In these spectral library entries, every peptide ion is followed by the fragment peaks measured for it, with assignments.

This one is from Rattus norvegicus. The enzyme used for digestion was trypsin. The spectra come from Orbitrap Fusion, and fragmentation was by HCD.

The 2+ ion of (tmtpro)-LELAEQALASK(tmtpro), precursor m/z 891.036
120.081 20 | 136.076 12 | 159.092 5 | 166.053 6 | 173.149 8 | 173.498 36 | 173.503 8 | 175.119 33 | 176.160 6 | 179.170 11 |
197.128 7 | 199.108 6 | 201.087 8 = int(AE) | 230.170 82 | 232.177 14 | 233.180 33 | 240.098 6 = int(EQ-18) | 243.134 5 = int(EL) | 246.156 7 | 254.150 6 |
258.109 7 = int(EQ) | 276.216 6 | 305.214 89 = cleaved tag | 311.135 6 = int(AEQ-18) | 313.187 5 = int(QAL) | 314.171 6 = int(ELA) | 323.225 13 | 329.146 6 = int(AEQ) | 348.257 12 | 376.251 6 |
376.287 5 | 388.288 22 | 390.303 33 = a1 | 392.247 6 | 404.283 8 | 418.299 94 = b1 | 420.241 5 | 433.272 6 | 434.728 9 | 442.274 6 |
443.733 9 | 451.320 93 = y1 | 463.284 5 | 470.247 18 | 479.250 8 | 505.295 7 | 513.265 6 | 519.346 12 = a2 | 535.794 7 | 538.352 82 = y2 |
547.341 100 = b2 | 547.365 5 | 548.373 15 | 552.367 8 | 564.403 7 | 609.389 79 = y3 | 618.378 6 | 632.430 16 = a3 | 660.425 68 = b3 | 663.400 6 |
675.399 6 | 688.360 7 | 703.468 7 = a4 | 722.473 48 = y4 | 731.462 60 = b4 | 793.510 36 = y5 | 826.676 5 | 832.510 6 = a5 | 860.504 55 = b5 | 877.531 15 |
882.522 7 = prec-17^2+ | 904.489 6 | 904.540 8 = y6-17 | 921.568 16 = y6 | 960.569 9 = a6 | 988.563 49 = b6 | 992.468 7 | 992.530 18 | 993.468 7 | 1015.611 5 |
1050.610 17 = y7 | 1059.600 56 = b7 | 1121.648 19 = y8 | 1154.672 5 = b8-18 | 1172.684 41 = b8 | 1234.728 8 = y9 | 1243.720 22 = b9 | 1259.190 5 | 1264.601 5 | 1334.706 5 |
1363.776 9 = y10 | 1476.854 5 | 1619.818 6 | 1619.932 11 | 1620.807 11 | 1620.932 26 | 1623.936 14 | 1624.828 7 | 1625.824 8 | 1626.948 21
Probability correct: 99%

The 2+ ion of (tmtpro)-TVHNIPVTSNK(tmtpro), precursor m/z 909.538
169.134 2 | 173.150 2 | 173.500 20 | 175.119 5 | 176.160 4 | 179.169 3 | 184.805 2 | 218.493 2 | 230.170 24 | 232.177 5 |
233.180 10 | 236.007 2 | 237.134 3 = int(VH) | 240.133 2 | 245.152 2 | 248.194 3 | 252.109 6 = int(HN) | 255.497 2 | 282.476 2 | 305.214 26 = cleaved tag |
313.171 2 | 321.206 3 | 322.371 2 | 323.225 3 | 339.059 2 | 347.182 3 | 351.176 4 = int(VHN) | 362.235 7 | 365.193 6 = int(HNI) | 366.081 2 |
376.288 2 | 378.267 5 = a1 | 378.720 4 | 388.251 7 | 388.288 16 | 404.282 4 | 406.262 44 = b1 | 411.761 5 | 431.423 2 | 434.256 3 |
451.320 20 = y1 | 461.144 2 | 461.303 3 | 464.262 2 = int(VHNI) | 477.335 7 = a2 | 487.319 11 = b2-18 | 490.068 2 | 505.330 36 = b2 | 519.299 5 | 565.362 17 = y2 |
577.313 3 | 614.394 14 = a3 | 620.357 4 | 642.388 33 = b3 | 645.357 3 | 649.381 2 | 652.394 18 = y3 | 664.315 2 | 709.375 3 | 714.400 2 |
728.437 15 = a4 | 732.350 2 | 740.435 4 | 753.441 24 = y4 | 754.388 6 | 755.391 7 | 756.431 94 = b4 | 762.464 3 | 788.425 2 | 794.447 4 |
795.447 6 | 796.429 3 | 812.456 4 | 813.460 29 | 841.520 24 = a5 | 852.510 5 = y5 | 853.343 3 | 869.514 63 = b5 | 891.505 3 | 901.025 3 = prec-17^2+ |
931.553 5 = y6-18 | 932.538 5 = y6-17 | 948.560 2 = b6-18 | 949.562 100 = y6 | 1038.299 2 | 1062.645 10 = y7 | 1065.636 7 = b7 | 1092.395 2 | 1176.686 7 = y8 | 1313.747 7 = y9 |
1451.703 2 | 1521.736 3 | 1571.888 3 | 1589.911 3 | 1643.932 4 | 1656.930 3 | 1657.932 8 | 1660.938 5 | 1661.947 8 | 1663.949 9
Probability correct: 99%

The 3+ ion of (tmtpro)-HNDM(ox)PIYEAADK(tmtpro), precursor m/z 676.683
136.076 8 = Imm-Y | 173.150 2 | 173.499 12 | 175.119 10 | 179.170 2 | 183.149 38 = int(PI-28) | 197.092 3 | 199.108 2 | 207.643 2 | 211.144 5 = int(PI) |
221.640 3 = b1^2+ | 230.077 2 = int(ND) | 230.170 19 | 232.177 4 | 233.180 8 | 245.095 3 = int(M(ox)P) | 248.194 3 | 265.118 3 = int(YE-28) | 272.172 3 | 278.662 6 = b2^2+ |
293.113 5 = int(YE) | 305.214 19 = cleaved tag | 323.225 7 | 327.169 2 = b3-18^2+ | 327.661 5 = b3-17^2+ | 335.673 4 | 336.175 99 = b3^2+ | 338.235 2 | 348.256 3 | 364.150 3 = int(YEA) |
364.199 2 | 368.688 2 | 369.181 3 | 371.174 2 | 377.694 17 | 388.288 9 | 392.245 2 | 400.687 7 = b4-18^2+ | 401.179 6 = b4-17^2+ | 406.262 6 |
409.192 6 | 409.693 100 = b4^2+ | 414.278 3 = a1 | 420.241 2 | 426.220 14 | 442.273 16 = b1 | 444.222 2 | 449.215 2 = b5-18^2+ | 450.316 3 | 451.320 45 = y1 |
458.219 15 = b5^2+ | 459.759 2 | 463.284 3 | 468.764 16 | 475.161 4 | 475.255 2 | 482.762 4 | 489.298 3 | 500.763 32 = y6^2+ | 503.250 2 = int(PIYE) |
505.755 2 = b6-18^2+ | 507.309 10 | 514.761 16 = b6^2+ | 522.354 2 | 556.316 6 = b2 | 564.295 2 | 564.403 6 | 566.346 19 = y2 | 628.814 3 | 637.383 21 = y3 |
654.908 2 | 660.813 3 = b8^2+ | 667.391 2 | 667.893 4 | 671.343 28 = b3 | 678.446 4 | 692.417 2 | 706.440 3 | 708.420 19 = y4 | 726.387 2 |
754.379 13 = b4-64 | 789.442 5 | 818.378 18 = b4 | 819.450 3 = y5-18 | 837.462 8 = y5 | 846.536 18 | 902.525 5 | 947.584 4 | 964.517 2 = b6-64 | 1000.525 16 = y6 |
1130.636 2 | 1175.685 2 | 1191.702 14 | 1195.716 5 | 1196.717 7 | 1197.589 2 | 1197.721 8 | 1198.721 10 | 1199.604 2 | 1211.928 2
Probability correct: 99%